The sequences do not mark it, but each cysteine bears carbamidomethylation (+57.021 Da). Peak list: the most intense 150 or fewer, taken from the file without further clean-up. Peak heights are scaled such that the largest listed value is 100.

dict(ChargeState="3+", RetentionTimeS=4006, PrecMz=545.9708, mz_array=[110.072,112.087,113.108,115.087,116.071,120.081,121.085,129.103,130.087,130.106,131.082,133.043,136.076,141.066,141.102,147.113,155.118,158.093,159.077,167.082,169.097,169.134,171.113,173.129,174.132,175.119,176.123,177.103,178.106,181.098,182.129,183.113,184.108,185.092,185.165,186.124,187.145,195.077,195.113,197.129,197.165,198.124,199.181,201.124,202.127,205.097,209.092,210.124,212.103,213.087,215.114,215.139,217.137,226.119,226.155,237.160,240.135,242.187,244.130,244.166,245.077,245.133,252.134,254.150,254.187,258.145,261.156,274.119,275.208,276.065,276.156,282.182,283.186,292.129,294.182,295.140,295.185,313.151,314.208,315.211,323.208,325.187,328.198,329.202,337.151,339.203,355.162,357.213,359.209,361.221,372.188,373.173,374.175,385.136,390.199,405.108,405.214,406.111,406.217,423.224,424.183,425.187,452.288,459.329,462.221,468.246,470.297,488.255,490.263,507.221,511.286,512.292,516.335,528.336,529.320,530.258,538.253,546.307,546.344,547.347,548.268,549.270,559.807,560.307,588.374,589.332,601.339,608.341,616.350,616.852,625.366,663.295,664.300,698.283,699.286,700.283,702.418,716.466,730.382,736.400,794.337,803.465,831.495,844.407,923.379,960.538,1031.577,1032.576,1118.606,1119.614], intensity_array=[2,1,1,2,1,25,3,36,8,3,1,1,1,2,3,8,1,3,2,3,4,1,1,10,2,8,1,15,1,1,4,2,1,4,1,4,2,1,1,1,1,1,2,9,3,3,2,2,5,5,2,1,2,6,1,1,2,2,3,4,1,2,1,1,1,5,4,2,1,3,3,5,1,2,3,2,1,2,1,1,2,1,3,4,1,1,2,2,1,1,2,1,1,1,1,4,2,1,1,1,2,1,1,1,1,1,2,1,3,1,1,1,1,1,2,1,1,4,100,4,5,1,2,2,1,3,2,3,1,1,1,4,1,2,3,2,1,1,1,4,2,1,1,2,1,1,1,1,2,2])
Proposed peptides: {"GFSLLSAEDKEALKK": "confident"}
Molecular formula: C73H122N18O24; Calculated mass: 1634.8879 Da; Explained intensity: 27%; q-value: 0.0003
Peak annotations: imm F = 120.08; imm F+i = 121.09; y1-18 = 129.10; y1-17 = 130.09; y1-18+i = 130.11; y1 = 147.11; a2 = 177.10; a2+i = 178.11; b2 = 205.10; b3-18 = 274.12; y2 = 275.21; b3 = 292.13; internal SLL = 314.21; internal EDK-18 = 355.16; internal EDK = 373.17; b4 = 405.21; b4+i = 406.22; y4 = 459.33; y10(2+) = 559.81; y10(2+)+i = 560.31; y5 = 588.37; y11(2+) = 616.35; y11(2+)+i = 616.85; y6 = 716.47; b14-18(2+) = 736.40; y7 = 831.50; y8 = 960.54; y9 = 1031.58; y9+i = 1032.58; y10 = 1118.61; y10+i = 1119.61

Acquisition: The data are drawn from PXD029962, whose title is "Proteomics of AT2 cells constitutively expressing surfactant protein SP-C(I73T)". Sample origin: Mus musculus. Recorded for this sample: strain: C57BL/6J; material: isolated lung alveolar type 2 cells; genotype: Sftpc I73T knock-in (I73T/CreERT). Protease: trypsin. Recorded with HCD fragmentation (instrument: Q Exactive HF).